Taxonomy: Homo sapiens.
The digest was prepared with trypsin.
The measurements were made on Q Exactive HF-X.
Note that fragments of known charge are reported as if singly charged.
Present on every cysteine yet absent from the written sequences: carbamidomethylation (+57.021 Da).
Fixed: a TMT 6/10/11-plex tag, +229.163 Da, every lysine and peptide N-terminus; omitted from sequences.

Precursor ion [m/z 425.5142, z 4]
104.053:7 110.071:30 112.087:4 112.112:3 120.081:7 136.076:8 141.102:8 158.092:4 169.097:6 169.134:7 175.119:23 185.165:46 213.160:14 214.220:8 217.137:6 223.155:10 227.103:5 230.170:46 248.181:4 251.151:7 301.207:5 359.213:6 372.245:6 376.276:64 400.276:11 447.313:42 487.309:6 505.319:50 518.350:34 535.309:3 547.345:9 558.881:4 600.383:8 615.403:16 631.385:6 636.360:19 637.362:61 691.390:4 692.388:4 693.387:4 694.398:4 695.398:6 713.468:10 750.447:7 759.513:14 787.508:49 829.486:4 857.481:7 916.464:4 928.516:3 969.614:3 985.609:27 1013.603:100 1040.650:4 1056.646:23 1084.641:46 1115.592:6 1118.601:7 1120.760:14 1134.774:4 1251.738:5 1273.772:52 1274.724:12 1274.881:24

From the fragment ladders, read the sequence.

The precursor, m/z 425.5142 with charge state 4+, has neutral mass 1698.028 Da.

y series, C-terminal residue first, counted from water plus a proton (19.018):
y1 376.276: +357.258 = K(+229.16)
y2 447.313: +71.037 = A
y3 518.350: +71.037 = A
y4 615.403: +97.053 = P
From the last y ion up to MH+: 1083.63 = a gap of unknown composition

b-ion ladder, read starting at the N-terminus, from a single proton (1.007):
b1 359.213: +358.206 = E with the terminal +229.16
b3 787.508: +428.295 = a gap that fits A + K(+229.16) (order open)
b5 1013.603: +226.095 = a gap that fits E + P (order open)
b6 1084.641: +71.038 = A

From these steps alone: E[428.295 Da][226.095 Da]APAAK.

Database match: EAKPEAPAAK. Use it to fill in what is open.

428.295 = AK[TMT6plex] (calculated 428.295)
226.095 = PE (calculated 226.095)
Whole peptide: calculated 1698.028 Da, measured 1698.028.

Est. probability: 0.99
Assigned peaks: tag ion (230.170); b1 (359.213); y1 (376.276); y2 (447.313); y3 (518.350); y4 (615.403); a3 (759.513); b3 (787.508); a5 (985.609); b5 (1013.603); a6 (1056.646); b6 (1084.641)